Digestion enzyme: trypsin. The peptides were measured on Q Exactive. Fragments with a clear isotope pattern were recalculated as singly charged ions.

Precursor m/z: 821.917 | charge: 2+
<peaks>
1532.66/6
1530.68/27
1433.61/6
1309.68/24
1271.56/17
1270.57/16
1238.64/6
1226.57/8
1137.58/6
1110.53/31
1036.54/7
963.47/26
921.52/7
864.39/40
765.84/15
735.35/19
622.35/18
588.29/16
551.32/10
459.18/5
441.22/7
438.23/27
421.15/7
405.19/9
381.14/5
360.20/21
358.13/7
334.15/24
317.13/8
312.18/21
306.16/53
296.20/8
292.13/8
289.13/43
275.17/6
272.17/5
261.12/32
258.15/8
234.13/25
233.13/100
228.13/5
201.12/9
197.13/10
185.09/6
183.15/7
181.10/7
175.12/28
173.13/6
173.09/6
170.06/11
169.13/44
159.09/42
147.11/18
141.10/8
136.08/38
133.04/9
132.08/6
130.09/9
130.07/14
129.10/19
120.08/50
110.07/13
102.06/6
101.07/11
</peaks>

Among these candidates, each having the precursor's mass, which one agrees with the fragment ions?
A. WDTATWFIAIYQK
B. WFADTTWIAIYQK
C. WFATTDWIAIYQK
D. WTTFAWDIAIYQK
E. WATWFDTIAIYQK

It is C, WFATTDWIAIYQK.

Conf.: high, 99%
Ions assigned: 147.11 (y(1)) | 275.17 (y(2)) | 438.23 (y(3)) | 551.32 (y(4)) | 622.35 (y(5)) | 921.52 (y(7)) | 1036.54 (y(8)) | 1137.58 (y(9)) | 1238.64 (y(10)) | 1309.68 (y(11)) | 334.15 (b(2)) | 405.19 (b(3)) | 129.10 (y(1)-H2O) | 130.09 (y(1)-NH3) | 258.15 (y(2)-NH3) | 306.16 (a(2)) | 101.07 (imm Q) | 120.08 (imm F) | 136.08 (imm Y) | 159.09 (imm W)